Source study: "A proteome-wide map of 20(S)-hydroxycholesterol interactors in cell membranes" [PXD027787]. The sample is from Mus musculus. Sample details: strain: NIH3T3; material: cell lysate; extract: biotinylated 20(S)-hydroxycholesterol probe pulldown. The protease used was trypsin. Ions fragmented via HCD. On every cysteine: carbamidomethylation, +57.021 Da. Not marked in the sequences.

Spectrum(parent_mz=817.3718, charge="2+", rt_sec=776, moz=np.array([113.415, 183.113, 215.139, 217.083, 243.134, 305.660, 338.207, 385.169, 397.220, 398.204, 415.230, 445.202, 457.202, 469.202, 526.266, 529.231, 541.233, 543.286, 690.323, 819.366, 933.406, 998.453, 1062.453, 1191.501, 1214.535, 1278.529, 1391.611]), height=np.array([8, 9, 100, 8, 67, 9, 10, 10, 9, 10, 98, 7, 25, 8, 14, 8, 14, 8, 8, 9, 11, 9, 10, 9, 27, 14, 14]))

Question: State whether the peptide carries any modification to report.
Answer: Yes, report oxidation on M9.

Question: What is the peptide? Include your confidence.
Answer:
1) EILSEENEM(ox)QPNGK (confidence 0.99)

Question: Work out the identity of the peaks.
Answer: 215.139: a_2; 415.230: y_4; 243.134: b_2; 1214.535: y_11-64; 1391.611: y_12; 526.266: y_5-17; 1278.529: y_11; 933.406: y_8; 398.204: y_4-17; 338.207: b_3-18; 1062.453: y_9; 397.220: y_4-18; 998.453: y_9-64; 819.366: y_7; 1191.501: y_10; 543.286: y_5; 217.083: internal SE; 690.323: y_6

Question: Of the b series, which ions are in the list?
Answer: b2.

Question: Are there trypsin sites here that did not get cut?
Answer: No missed sites.

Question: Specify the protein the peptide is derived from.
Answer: Long-chain-fatty-acid--CoA ligase 4 (Acsl4, Q9QUJ7), residues 100 to 113.

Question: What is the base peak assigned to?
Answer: You are looking at a_2 at m/z 215.139, which corresponds to the first 2 residues (EI), charge 1+, minus CO.